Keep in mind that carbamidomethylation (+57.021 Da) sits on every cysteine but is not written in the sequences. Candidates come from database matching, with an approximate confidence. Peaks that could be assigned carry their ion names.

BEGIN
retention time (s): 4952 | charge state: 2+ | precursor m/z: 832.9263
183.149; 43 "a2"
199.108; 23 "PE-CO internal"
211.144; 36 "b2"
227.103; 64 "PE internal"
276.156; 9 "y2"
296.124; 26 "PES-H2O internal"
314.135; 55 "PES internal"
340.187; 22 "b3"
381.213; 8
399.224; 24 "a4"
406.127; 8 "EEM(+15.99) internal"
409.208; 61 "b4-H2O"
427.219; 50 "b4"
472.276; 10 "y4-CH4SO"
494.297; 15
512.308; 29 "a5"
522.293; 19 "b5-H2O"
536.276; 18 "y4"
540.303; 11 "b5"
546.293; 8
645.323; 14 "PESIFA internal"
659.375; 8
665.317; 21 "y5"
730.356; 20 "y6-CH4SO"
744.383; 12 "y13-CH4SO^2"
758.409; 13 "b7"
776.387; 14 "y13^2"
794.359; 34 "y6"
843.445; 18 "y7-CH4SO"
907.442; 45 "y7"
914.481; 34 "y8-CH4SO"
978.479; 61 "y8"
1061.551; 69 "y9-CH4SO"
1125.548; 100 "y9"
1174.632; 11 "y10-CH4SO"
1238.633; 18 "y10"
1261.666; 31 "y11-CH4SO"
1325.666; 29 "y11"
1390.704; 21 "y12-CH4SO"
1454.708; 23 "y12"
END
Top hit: LPESIFAIEEM(+15.99)LEK (99%)
Modifications: oxidation on M11
Formula: C75H121N15O25S
Monoisotopic mass: 1663.8379 Da
Precursor mass error: +0.1 ppm
Share of listed intensity explained: 97%
Bonds covered: 11 of 13
Measured neutral mass: 1663.838 Da

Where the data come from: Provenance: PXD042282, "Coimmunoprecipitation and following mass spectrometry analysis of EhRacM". Sample source (organism): Entamoeba histolytica HM-1:IMSS. Proteolysis was carried out with trypsin. Instrument | Orbitrap Fusion Lumos.